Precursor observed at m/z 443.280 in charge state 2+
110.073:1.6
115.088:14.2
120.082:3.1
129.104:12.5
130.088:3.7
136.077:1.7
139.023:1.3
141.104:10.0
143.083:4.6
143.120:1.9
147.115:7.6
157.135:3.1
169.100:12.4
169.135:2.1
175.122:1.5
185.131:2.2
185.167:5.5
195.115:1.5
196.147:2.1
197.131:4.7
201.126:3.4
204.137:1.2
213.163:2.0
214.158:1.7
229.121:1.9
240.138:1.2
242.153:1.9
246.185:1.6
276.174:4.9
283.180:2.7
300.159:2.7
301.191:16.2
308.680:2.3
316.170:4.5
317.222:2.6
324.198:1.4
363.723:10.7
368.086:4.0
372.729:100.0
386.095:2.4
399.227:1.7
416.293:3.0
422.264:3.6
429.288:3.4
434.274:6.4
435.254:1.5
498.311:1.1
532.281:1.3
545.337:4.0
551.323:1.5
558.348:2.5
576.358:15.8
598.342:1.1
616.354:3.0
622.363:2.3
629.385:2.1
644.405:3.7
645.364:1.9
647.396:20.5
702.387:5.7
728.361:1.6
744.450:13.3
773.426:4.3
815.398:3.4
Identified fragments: 129.10: y(1)-18 | 130.09: y(1)-17 | 147.12: y(1) | 214.16: a(2) | 242.15: b(2) | 246.19: y(2) | 317.22: y(3) | 324.20: b(3)-17 | 416.29: y(4) | 434.27: prec-18^2+ | 545.34: y(5) | 551.32: b(5)-18 | 622.36: b(6)-18 | 644.41: y(6)
Ranking: {"QLVEVAVK": "probable, 90%"}
Modified residues: none | Molecular formula: C40H72N10O12 | Share of listed intensity explained: 14% | Backbone bonds with an ion: 6 of 7 | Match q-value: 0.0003 | Source protein: Nuclease SbcCD subunit D (sbcD, A0A2R7ZZT4) | Organism: Carnobacterium divergens | Order not fixed by the main ion series: Q1-L2

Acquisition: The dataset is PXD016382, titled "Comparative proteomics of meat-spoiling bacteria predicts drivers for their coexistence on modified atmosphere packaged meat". Recorded for this sample: material: bacterial cells; medium: meat simulation medium; time: exponential growth phase. Protease for the digest: trypsin. Note that the data were acquired on Q Exactive HF-X with HCD fragmentation.